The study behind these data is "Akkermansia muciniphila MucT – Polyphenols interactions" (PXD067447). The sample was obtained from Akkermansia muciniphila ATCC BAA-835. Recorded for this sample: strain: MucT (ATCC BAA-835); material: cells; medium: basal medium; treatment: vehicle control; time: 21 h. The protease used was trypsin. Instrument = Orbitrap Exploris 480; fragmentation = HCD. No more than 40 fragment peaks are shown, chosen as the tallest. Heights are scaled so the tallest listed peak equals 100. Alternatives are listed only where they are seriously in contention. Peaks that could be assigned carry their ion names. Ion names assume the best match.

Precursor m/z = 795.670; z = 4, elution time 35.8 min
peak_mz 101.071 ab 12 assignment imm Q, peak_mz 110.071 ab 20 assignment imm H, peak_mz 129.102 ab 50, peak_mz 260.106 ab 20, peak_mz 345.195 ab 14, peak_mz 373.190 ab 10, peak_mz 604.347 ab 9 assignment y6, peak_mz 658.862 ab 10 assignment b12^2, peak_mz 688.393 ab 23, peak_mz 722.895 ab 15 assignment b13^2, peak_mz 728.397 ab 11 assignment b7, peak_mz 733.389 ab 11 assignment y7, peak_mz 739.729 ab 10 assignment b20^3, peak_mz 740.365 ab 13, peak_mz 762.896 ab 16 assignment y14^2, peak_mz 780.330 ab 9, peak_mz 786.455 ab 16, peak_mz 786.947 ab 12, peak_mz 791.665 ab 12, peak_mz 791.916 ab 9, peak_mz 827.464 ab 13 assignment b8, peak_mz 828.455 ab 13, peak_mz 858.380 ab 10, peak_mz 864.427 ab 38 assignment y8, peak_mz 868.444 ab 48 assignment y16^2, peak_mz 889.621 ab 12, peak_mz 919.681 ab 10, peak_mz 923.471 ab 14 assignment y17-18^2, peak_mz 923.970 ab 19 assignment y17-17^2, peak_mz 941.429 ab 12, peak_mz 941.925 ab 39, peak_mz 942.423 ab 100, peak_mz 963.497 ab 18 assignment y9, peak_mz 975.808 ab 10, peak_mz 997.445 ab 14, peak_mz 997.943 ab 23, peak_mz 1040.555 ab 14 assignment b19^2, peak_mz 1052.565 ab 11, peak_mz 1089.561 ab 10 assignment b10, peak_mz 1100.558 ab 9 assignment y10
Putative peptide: KQGVESVVFDKVQPNPVVEHVMEASSLAR, probability 0.90
Modifications: none
Calculated mass: 3178.6445 Da
Share of listed intensity explained: 40%
Backbone bonds with an ion: 11 of 28
Precursor neutral mass: 3178.651 Da